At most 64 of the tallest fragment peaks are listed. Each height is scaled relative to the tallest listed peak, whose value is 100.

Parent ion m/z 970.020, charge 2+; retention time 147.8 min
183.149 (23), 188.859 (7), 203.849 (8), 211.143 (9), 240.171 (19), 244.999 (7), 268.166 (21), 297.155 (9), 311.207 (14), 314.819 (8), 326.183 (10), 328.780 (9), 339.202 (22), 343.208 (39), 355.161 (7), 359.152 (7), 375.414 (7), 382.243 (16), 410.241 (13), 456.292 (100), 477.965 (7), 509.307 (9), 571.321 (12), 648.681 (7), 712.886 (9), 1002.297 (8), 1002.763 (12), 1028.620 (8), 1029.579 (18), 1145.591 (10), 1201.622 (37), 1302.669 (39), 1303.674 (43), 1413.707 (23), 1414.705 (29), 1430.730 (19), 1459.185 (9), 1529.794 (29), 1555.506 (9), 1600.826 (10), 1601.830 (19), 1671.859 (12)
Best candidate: GPIAAVQTGDMITIDIPAR [0.99]
Modified residues: none
Calculated monoisotopic mass: 1938.0244 Da
Bonds covered: 10 of 18
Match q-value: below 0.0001
From protein: Dihydroxy-acid dehydratase (ilvD, Q8KER4)
Identified fragments: y(4) = 456.292 | y(12) iso1 = 1303.674 | y(3) = 343.208 | y(12) = 1302.669 | y(11) = 1201.622 | y(13)-NH3 iso1 = 1414.705 | y(14) = 1529.794 | int PI-CO = 183.149 | y(13)-NH3 = 1413.707 | b(4) = 339.202 | b(3) = 268.166 | a(3) = 240.171 | y(15) iso1 = 1601.830 | y(13) = 1430.730 | y(9) = 1029.579 | a(5) = 382.243 | a(4) = 311.207 | b(5) = 410.241 | y(16) = 1671.859 | y(5) = 571.321 | y(15) = 1600.826 | y(3)-NH3 = 326.183 | b(6) = 509.307 | int PI = 211.143

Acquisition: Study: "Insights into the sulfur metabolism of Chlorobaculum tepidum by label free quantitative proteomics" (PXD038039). Sample source (organism): Chlorobaculum tepidum TLS. Experimental condition: material: whole cell lysate; time: 20 hours post incubation. Proteins were digested with trypsin. The fragmentation method was HCD.